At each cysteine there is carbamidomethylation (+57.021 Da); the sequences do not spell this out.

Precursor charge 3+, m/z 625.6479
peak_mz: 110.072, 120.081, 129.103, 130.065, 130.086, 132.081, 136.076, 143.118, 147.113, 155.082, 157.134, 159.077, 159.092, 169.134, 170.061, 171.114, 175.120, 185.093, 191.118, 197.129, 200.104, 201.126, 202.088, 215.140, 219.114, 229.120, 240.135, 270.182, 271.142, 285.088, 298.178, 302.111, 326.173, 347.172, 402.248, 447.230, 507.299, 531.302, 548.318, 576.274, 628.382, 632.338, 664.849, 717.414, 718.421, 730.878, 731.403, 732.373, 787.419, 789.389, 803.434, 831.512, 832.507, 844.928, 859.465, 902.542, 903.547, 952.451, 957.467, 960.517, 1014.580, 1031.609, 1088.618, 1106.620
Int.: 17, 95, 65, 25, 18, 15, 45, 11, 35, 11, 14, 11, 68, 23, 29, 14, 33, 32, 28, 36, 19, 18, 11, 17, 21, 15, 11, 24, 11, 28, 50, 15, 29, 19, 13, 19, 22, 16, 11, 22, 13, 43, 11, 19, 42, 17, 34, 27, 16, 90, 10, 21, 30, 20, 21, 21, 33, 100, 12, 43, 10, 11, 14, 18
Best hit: WDLDQEKTQVTELNR
Certainty: 99%
Not ruled out: none found
PTMs: none
Theoretical neutral mass: 1873.9170 Da
Precursor mass error: +2.6 ppm
Share of listed intensity explained: 21%
Bonds covered: 10 of 14
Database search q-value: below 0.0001
Precursor neutral mass: 1873.922 Da
Stretches of unproven order: D4-E6, T11-E12, L13-N14
Peak identities: 159.09 -> imm. W, 175.12 -> y1, 302.11 -> b2, 402.25 -> y3, 632.34 -> y5, 664.85 -> y11-NH3^2+, 730.88 -> y12^2+, 731.40 -> y6, 787.42 -> y13^2+, 844.93 -> y14^2+, 859.47 -> y7, 960.52 -> y8, 1088.62 -> y9

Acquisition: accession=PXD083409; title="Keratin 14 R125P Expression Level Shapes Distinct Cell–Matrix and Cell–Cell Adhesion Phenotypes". The origin of the sample is Homo sapiens. Experimental condition: material: integrin adhesion complexes from keratinocytes; time: 72 h culture; extract: DTBP-crosslinked integrin adhesion complex isolation, in-gel trypsin digestion. The sample was digested using trypsin. Note that the instrument was Q Exactive HF.